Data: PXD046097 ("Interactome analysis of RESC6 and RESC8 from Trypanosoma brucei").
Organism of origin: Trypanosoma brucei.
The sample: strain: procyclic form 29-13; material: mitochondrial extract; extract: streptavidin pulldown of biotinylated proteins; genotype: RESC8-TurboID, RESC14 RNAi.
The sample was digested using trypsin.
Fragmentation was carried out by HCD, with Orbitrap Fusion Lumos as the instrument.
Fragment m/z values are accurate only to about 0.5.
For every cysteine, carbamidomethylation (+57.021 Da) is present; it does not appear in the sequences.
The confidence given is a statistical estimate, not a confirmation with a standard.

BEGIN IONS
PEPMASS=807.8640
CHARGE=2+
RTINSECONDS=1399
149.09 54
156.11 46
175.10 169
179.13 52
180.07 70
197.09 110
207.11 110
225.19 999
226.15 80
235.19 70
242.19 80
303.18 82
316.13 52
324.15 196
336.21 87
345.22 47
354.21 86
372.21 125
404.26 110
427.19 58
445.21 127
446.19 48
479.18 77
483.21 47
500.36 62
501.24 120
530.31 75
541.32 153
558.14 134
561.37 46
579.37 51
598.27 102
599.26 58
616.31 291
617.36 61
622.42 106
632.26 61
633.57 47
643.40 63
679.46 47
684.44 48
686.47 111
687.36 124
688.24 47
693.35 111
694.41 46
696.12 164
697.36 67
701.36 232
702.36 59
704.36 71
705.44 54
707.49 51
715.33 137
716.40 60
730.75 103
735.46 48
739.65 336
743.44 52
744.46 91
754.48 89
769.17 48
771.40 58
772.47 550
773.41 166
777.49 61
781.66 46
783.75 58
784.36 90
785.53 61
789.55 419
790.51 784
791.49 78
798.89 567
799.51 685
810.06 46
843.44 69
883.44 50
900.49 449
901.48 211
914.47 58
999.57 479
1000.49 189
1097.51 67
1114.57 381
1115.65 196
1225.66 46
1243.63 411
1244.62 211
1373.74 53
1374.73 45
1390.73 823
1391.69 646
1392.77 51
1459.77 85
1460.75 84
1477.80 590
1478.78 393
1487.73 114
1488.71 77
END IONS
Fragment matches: 175.10: y1 +R, 303.18: y2 +Q, 404.26: y3 +T, 541.32: y4 +H, 701.36: y5 +C, 772.47: y6 +A, 900.49: y7 +Q, 999.57: y8 +V, 500.36: y8^2, 1114.57: y9 +D, 558.14: y9^2, 1243.63: y10 +E, 622.42: y10^2, 1390.73: y11 +F, 696.12: y11^2, 1477.80: y12 +S, 739.65: y12^2, 225.19: b2 +HS, 372.21: b3 +F, 501.24: b4 +E, 616.31: b5 +D, 715.33: b6 +V, 843.44: b7 +Q, 914.47: b8 +A, 684.44: y5-NH3, 754.48: y6-H2O, 883.44: y7-NH3, 1097.51: y9-NH3, 1225.66: y10-H2O, 1373.74: y11-NH3, 1459.77: y12-H2O, 207.11: b2-H2O, 354.21: b3-H2O, 483.21: b4-H2O, 598.27: b5-H2O, 197.09: a2, 798.89: precursor-H2O^2, 617.36: b5 isotope, 702.36: y5 isotope, 716.40: b6 isotope, 773.41: y6 isotope, 901.48: y7 isotope, 1000.49: y8 isotope, 1115.65: y9 isotope, 1244.62: y10 isotope, 1374.73: y11-NH3 isotope, 1391.69: y11 isotope, 1460.75: y12-H2O isotope, 1478.78: y12 isotope
Candidate sequences:
#1 HSFEDVQACHTQR [0.99]
Mods: only the fixed ones
Chemical formula: C66H99N23O23S
Precursor error: +8.0 ppm
Matched intensity: 67%
Bond coverage: 12 of 12
Observed mass: 1613.713 Da
Stretches of unproven order: none